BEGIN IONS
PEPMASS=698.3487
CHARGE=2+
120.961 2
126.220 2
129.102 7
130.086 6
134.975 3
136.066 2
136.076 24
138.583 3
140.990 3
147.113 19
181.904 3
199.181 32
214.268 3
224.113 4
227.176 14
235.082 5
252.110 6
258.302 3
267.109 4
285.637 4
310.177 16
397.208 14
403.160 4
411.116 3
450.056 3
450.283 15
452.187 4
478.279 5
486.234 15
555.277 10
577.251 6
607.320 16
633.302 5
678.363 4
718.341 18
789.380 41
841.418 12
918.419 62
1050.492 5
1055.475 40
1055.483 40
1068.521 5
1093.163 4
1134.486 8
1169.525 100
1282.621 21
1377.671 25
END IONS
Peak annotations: 147.113 = y1, 310.177 = y2, 397.208 = y3, 555.277 = y5, 718.341 = y6, 789.380 = y7, 918.419 = y8, 1055.483 = y9, 1169.525 = y10, 1282.621 = y11, 227.176 = b2, 478.279 = b4, 607.320 = b5, 678.363 = b6, 841.418 = b7, 129.102 = y1-H2O, 130.086 = y1-NH3, 633.302 = y11-NH3^2, 1068.521 = b10-H2O, 199.181 = a2, 450.283 = a4, 224.113 = internal NH-CO, 252.110 = internal NH, 267.109 = internal HE, 452.187 = internal NHEA, 136.076 = imm(Y)
Top candidate: IINHEAYGTSYK
Chance of being right: 99%
Mass error: -0.1 ppm; Bonds covered: 10 of 11; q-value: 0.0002; Protein match: Aurora kinase (LOC113499204, A0A7E5W4E2); Protein positions: 14-25; Organism: Trichoplusia ni; Precursor neutral mass: 1394.683 Da

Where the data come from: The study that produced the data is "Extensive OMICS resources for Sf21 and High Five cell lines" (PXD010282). Organisms in this study: Spodoptera frugiperda and Trichoplusia ni. Conditions of this sample: strain: High Five; material: cells; extract: tryptic peptides, high pH reversed-phase prefractionated; method: MaxQuant Andromeda peak list, HCD FTMS. Digested with trypsin. Processing: isotope clusters collapsed and converted to charge 1; other peaks left as measured.